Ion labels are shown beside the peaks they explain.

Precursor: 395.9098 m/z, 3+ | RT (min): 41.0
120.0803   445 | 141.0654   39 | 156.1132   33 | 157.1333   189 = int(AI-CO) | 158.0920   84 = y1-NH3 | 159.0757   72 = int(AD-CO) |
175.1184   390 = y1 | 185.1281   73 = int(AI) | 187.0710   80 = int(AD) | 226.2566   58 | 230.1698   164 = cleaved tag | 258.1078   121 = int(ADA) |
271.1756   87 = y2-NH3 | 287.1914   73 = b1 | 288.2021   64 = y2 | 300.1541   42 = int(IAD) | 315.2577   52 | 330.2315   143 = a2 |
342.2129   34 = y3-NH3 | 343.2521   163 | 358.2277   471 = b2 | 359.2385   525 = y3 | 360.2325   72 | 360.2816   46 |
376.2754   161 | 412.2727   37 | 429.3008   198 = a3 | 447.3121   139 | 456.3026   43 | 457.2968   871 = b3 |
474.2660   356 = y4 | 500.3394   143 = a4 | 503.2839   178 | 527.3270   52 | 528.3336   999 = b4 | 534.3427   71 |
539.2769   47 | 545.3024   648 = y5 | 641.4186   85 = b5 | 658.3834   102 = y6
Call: (+229.16)-GAVAIADAIR (confidence 99%)
Elemental formula: C49[13C]4H93N14[15N]O15; Monoisotopic mass: 1184.7080 Da; Bonds covered: 9 of 9; Source protein: Ran GTPase-activating protein 1 (RANGAP1, P46060); Species: Homo sapiens; Precursor neutral mass: 1184.708 Da; Residues the ladder does not order: none

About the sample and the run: The biological source of the sample is Homo sapiens. Sample details: strain: SaOS-2; material: osteosarcoma cells; tmt mix: MST4 overexpression and empty vector control, three replicates each. The digestion used trypsin. Instrument: Orbitrap Fusion, HCD.